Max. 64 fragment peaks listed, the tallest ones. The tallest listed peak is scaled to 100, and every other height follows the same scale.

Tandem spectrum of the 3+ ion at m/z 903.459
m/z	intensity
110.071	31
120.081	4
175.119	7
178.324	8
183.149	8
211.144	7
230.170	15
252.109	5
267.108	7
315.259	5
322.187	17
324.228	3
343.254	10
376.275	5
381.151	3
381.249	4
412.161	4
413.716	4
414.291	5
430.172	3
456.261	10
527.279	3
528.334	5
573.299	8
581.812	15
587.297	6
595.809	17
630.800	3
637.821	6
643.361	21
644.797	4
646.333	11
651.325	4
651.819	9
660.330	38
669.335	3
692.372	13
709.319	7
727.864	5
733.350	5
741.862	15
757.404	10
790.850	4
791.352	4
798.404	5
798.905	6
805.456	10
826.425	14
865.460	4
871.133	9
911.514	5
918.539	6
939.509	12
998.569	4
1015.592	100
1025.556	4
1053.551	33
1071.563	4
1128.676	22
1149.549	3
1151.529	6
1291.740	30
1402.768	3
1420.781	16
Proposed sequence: (+229.16)-IANDNS(+79.97)LNHEYLPILGLAEFR
Confidence in the match: high
Close rivals: none found
Modified residues: a TMT 6/10/11-plex tag on the N-terminus and phosphorylation on S6
Formula: C116[13C]4H188N30[15N]O38P
Theoretical neutral mass: 2707.3574 Da
Intensity explained: 80%
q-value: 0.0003
From protein: Aspartate aminotransferase, cytoplasmic (Got1, P05201)
Taxon: Mus musculus
Precursor neutral mass: 2707.355 Da
Residues the ladder does not order: S6-N8, G16-E19
Peak assignments:
mz,ion
110.071,imm H
120.081,imm F
175.119,y1
183.149,int LP-CO
211.144,int LP
230.170,intact tag
252.109,int NH
267.108,int HE
315.259,a1
322.187,y2
324.228,int LPI
343.254,b1
381.151,int NHE
381.249,int PILG
412.161,int HEY-H2O
414.291,b2
430.172,int HEY
528.334,b3
595.809,b9-H3PO4++
643.361,b4
644.797,b9++
660.330,b10-H3PO4++
692.372,y6
709.319,b10++
741.862,b11-H3PO4++
757.404,b5
790.850,b11++
791.352,b11++ isotope
798.404,b12-H3PO4++
798.905,b12-H3PO4++ isotope
805.456,y7
826.425,b6-H3PO4
918.539,y8
939.509,b7-H3PO4
998.569,y9-NH3
1015.592,y9
1053.551,b8-H3PO4
1128.676,y10
1151.529,b8
1291.740,y11
1402.768,y12-H2O
1420.781,y12

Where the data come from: The material is from Mus musculus. The sample: strain: C57BL/6J; material: quadriceps muscle; extract: TiO2 phosphopeptide enrichment (acetyl-lysine flow-through); sex: female; mixed groups: young, aged, aged + Corylin, pooled reference. The proteins were cleaved with trypsin. Which instrument? Orbitrap Fusion Lumos.